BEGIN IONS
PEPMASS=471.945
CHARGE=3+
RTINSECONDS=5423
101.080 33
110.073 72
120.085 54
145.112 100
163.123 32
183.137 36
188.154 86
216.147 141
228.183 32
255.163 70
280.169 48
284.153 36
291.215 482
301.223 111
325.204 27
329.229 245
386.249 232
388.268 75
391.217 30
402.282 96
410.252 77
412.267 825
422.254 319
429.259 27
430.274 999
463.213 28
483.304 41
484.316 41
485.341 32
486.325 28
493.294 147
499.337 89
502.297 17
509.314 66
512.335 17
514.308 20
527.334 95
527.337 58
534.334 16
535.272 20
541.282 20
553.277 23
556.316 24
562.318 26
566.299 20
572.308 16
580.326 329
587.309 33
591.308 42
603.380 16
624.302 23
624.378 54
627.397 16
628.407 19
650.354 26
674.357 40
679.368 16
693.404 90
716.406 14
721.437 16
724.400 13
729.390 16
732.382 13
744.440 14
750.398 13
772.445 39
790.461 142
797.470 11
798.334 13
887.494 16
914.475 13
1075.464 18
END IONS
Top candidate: [+144.1021]-ALTPPPLSAMK[+144.1021]
Probability: 99%
Formula: C59[13C]6H112N14[15N]2O16S | Monoisotopic mass: 1412.8305 Da | Intensity explained: 69% | Cleavages seen: 10 of 10 | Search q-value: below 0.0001 | Protein: peptidylprolyl isomerase (DN052_05660, A0A2W1K680) | Residues: 219-229 | Stretches of unproven order: none
Ion assignments:
- a1, 188.154
- b1, 216.147
- y1, 291.215
- b2, 329.229
- a3, 402.282
- b3-H2O, 412.267
- y2, 422.254
- b3, 430.274
- y3, 493.294
- a4, 499.337
- b4-H2O, 509.314
- b4, 527.334
- y4-H2O, 562.318
- y4, 580.326
- b5, 624.378
- y5, 693.404
- b6, 721.437
- y6-H2O, 772.445
- y6, 790.461

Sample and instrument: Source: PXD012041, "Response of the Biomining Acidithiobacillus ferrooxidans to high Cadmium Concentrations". The sample comes from Acidithiobacillus ferrooxidans ATCC 53993. Sample conditions: strain: ATCC 53993; material: cells; itraq mix: control (114), adapted to 100 mM CdSO4 (115), 60 min shock in 75 mM CdSO4 (116). Protein digestion was performed with trypsin. Source instrument: TripleTOF 5600.